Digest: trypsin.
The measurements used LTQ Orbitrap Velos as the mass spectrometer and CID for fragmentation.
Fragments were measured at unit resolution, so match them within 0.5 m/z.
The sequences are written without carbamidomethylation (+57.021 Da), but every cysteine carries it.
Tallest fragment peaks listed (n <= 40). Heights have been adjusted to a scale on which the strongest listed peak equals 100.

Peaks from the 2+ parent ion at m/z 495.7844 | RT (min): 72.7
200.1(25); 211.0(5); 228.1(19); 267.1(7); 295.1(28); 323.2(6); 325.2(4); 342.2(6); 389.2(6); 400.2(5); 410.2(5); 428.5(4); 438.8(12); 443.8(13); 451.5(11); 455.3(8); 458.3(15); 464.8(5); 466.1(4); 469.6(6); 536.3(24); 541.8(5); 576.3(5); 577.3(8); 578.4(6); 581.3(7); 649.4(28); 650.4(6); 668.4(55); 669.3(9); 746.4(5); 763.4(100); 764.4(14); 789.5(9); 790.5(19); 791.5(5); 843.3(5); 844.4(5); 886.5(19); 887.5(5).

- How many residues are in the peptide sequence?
  Residues: 8.

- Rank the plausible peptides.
  NLNIFIEK
Reliability: 99%
Next best: n/a

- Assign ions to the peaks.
  389.2: y3 +IEK | 536.3: y4 +F | 649.4: y5 +I | 763.4: y6 +N | 438.8: y7(2+) +L | 228.1: b2 +NL | 342.2: b3 +N | 455.3: b4 +I | 844.4: b7 +FIE | 746.4: y6-17 | 211.0: b2-17 | 325.2: b3-17 | 200.1: a2 | 650.4: y5+i | 764.4: y6+i

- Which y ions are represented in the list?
  y3, y4, y5, y6 and y7.

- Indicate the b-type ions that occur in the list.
  b2, b3, b4 and b7.

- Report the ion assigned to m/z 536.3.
  Peak at m/z 536.3, assigned y4: the last 4 residues (FIEK), charge 1+.

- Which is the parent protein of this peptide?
  Uncharacterized protein (mhp539, Q600B7, Mesomycoplasma hyopneumoniae), residues 249 to 256.